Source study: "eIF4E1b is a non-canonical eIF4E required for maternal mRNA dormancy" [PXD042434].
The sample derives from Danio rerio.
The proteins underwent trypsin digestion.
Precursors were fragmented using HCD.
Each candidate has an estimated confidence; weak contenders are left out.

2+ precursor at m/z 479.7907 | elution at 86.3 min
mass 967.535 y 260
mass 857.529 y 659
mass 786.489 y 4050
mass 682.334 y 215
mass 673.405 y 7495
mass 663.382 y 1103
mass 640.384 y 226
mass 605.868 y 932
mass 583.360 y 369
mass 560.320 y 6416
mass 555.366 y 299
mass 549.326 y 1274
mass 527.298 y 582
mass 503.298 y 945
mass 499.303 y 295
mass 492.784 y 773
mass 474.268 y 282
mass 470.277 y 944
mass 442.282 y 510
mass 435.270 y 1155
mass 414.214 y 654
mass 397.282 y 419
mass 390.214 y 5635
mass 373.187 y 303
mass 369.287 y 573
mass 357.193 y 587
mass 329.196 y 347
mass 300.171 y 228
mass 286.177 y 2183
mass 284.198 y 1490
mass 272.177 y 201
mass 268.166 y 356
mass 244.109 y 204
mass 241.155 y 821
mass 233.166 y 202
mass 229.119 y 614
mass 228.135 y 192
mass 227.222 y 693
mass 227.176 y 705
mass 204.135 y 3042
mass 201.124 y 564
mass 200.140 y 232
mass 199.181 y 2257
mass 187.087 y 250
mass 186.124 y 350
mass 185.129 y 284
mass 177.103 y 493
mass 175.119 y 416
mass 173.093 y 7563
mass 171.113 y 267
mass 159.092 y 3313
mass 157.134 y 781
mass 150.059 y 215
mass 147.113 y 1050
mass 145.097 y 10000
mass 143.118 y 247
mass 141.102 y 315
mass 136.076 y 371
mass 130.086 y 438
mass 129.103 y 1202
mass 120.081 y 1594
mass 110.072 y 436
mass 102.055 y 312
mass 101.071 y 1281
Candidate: TAILGLWGK [secure]
Modifications: none | Chemical formula: C46H75N11O11 | Calculated mass: 957.5648 Da | Matched intensity: 78% | Bond coverage: 8 of 8 | Measured neutral mass: 957.567 Da | Residues the ladder does not order: none
Fragment matches: y1-H2O = 129.103; y1-NH3 = 130.086; int(LG-CO) = 143.118; a2 = 145.097; y1 = 147.113; int(AI-CO) = 157.134; imm W = 159.092; int(LG) = 171.113; b2 = 173.093; int(AI) = 185.129; y2-H2O = 186.124; int(IL-CO) = 199.181; y2 = 204.135; int(IL) = 227.176; int(WG) = 244.109; b3-H2O = 268.166; int(LW-CO) = 272.177; int(ILG) = 284.198; b3 = 286.177; int(LW) = 300.171; int(GLW) = 357.193; y3-NH3 = 373.187; y3 = 390.214; int(ILGL) = 397.282; int(GLWG) = 414.214; int(LGLW) = 470.277; y4 = 503.298; y5 = 560.320; y6 = 673.405; y7 = 786.489; y8 = 857.529